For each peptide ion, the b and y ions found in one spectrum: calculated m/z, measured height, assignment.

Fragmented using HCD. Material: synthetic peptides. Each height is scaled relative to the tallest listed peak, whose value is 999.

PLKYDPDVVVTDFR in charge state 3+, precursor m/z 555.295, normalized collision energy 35
[175.119,404] = y1
[211.144,261] = b2
[219.111,123] = y3^2
[309.168,26] = b5^2
[322.187,999] = y2
[339.239,85] = b3
[415.208,252] = b7^2
[437.214,101] = y3
[464.742,140] = b8^2
[502.302,45] = b4
[538.262,354] = y4
[617.329,195] = b5
[637.330,520] = y5
[736.399,264] = y6
[829.409,143] = b7
[835.467,77] = y7
[928.477,143] = b8
[1027.546,35] = b9

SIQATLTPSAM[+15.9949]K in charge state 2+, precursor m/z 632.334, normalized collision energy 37
[147.113,62] = y1
[201.123,324] = b2
[294.148,206] = y2
[325.663,10] = y6^2
[329.182,295] = b3
[365.185,127] = y3
[382.205,26] = y7^2
[400.219,83] = b4
[452.217,74] = y4
[501.267,18] = b5
[549.270,999] = y5
[650.318,342] = y6
[763.402,122] = y7
[864.450,185] = y8
[935.487,136] = y9
[1063.545,30] = y10

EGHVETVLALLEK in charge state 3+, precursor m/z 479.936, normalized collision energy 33
[147.113,175] = y1
[212.103,3] = b4^2
[251.665,22] = y4^2
[276.155,341] = y2
[276.624,9] = b5^2
[287.184,8] = y5^2
[324.130,237] = b3
[327.148,32] = b6^2
[343.726,54] = y6^2
[376.682,9] = b7^2
[389.239,466] = y3
[423.199,208] = b4
[433.224,6] = b8^2
[468.743,4] = b9^2
[502.324,512] = y4
[552.241,206] = b5
[573.361,999] = y5
[653.289,530] = b6
[686.445,713] = y6
[752.357,283] = b7
[785.513,39] = y7
[865.441,54] = b8
[886.561,12] = y8
[936.479,31] = b9
[1049.563,3] = b10